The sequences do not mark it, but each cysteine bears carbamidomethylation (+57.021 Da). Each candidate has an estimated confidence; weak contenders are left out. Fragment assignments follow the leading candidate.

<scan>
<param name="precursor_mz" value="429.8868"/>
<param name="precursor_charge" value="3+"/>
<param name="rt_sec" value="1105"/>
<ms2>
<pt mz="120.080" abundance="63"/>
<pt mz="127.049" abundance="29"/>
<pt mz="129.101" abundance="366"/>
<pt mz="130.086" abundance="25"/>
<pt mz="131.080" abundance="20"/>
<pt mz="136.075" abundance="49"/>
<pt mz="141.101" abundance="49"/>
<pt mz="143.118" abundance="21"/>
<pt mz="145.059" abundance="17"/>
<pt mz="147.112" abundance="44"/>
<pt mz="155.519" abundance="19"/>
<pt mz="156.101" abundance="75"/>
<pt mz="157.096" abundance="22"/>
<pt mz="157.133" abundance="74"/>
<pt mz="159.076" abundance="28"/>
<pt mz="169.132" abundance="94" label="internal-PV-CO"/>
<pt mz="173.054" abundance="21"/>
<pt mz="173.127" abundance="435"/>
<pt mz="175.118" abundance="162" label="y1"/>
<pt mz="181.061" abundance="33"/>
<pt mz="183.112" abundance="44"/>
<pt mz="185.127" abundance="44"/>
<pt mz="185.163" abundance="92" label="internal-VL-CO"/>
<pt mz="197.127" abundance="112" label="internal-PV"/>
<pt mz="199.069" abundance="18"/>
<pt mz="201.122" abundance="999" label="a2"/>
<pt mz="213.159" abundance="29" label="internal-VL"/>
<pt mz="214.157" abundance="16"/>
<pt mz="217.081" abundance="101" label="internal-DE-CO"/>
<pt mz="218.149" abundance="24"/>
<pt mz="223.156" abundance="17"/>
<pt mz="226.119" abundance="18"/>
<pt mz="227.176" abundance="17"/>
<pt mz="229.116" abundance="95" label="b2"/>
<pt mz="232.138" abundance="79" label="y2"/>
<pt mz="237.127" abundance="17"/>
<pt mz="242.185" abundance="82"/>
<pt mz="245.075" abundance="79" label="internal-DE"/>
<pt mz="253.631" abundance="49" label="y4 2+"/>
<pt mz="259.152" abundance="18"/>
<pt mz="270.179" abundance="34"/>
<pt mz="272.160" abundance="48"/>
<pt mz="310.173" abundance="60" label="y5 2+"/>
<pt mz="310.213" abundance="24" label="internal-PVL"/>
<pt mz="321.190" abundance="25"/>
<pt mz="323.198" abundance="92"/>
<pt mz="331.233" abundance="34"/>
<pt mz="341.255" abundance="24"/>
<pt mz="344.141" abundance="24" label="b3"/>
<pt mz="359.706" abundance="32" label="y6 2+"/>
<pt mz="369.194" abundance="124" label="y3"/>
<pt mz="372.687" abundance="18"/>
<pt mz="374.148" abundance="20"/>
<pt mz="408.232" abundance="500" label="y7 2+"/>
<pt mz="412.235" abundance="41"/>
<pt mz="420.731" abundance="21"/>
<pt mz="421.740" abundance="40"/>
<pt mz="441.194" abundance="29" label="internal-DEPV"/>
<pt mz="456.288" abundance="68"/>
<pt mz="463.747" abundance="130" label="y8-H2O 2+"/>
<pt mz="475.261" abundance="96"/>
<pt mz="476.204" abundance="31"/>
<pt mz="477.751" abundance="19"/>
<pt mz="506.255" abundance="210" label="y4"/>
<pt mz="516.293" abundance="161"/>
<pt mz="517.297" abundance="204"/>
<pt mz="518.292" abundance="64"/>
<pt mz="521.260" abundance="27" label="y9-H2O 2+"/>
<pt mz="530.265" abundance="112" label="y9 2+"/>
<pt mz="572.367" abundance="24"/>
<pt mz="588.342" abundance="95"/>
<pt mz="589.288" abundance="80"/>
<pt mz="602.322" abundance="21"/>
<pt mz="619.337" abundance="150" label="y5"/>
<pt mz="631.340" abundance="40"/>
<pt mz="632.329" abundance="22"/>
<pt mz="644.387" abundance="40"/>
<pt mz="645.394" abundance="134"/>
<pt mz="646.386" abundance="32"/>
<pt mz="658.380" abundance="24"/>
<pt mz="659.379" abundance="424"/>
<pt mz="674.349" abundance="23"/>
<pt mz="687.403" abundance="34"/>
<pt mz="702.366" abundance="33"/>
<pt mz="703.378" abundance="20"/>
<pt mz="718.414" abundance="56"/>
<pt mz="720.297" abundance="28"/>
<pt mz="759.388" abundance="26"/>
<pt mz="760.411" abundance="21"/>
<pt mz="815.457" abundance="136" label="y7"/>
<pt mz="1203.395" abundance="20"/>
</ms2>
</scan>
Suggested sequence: DIDEPVLHHGR
Reliability: 0.99
PTMs: none | Formula: C55H86N18O18 | Explained intensity: 47% | Order not shown by the fragments: D1-I2

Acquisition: The digestion used trypsin. Spectra were recorded on Orbitrap Exploris 480 using HCD fragmentation.